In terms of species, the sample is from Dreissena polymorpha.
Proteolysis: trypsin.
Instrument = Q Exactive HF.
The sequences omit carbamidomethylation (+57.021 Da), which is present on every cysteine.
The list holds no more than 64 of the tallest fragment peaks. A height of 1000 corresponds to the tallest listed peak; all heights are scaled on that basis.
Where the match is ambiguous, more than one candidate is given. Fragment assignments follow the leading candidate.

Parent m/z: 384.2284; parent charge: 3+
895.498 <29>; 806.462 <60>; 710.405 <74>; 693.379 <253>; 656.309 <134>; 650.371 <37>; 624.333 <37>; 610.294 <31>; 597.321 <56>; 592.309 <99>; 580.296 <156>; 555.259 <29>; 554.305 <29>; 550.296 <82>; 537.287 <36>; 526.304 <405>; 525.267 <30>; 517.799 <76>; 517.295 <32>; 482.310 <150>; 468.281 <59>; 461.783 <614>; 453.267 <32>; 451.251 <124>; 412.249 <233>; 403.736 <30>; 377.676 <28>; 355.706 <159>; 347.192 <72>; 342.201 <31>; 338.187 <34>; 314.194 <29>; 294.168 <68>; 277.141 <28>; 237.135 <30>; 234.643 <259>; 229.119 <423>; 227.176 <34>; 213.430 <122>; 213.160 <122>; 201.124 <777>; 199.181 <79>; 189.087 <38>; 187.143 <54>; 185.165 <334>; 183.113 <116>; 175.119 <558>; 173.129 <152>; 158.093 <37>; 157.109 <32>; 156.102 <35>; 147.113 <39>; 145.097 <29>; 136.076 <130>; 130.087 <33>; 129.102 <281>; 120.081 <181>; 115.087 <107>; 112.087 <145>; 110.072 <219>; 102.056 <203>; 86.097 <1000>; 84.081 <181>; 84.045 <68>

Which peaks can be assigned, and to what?
175.119 y1, 468.281 y3, 234.643 y3^2+, 597.321 y4, 710.405 y5, 355.706 y5^2+, 412.249 y6^2+, 461.783 y7^2+, 526.304 y8^2+, 229.119 b2, 157.109 y1-H2O, 158.093 y1-NH3, 314.194 y2-NH3, 451.251 y3-NH3, 580.296 y4-NH3, 693.379 y5-NH3, 347.192 y5-NH3^2+, 806.462 y6-NH3, 403.736 y6-NH3^2+, 453.267 y7-NH3^2+, 517.295 y8-H2O^2+, 201.124 a2, 185.165 internal-VI-CO, 199.181 internal-IL-CO, 213.160 internal-VI, 227.176 internal-IL, 294.168 internal-HR, 342.201 internal-EVI, 84.045 E-H2O immonium, 86.097 L/I immonium, 102.056 E immonium, 110.072 H immonium, 112.087 R-NH3 immonium

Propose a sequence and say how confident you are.
- VEVILEHRR, 0.99

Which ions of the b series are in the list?
b2.

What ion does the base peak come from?
Ion L/I immonium is the peak at m/z 86.097: the immonium ion of leucine or isoleucine.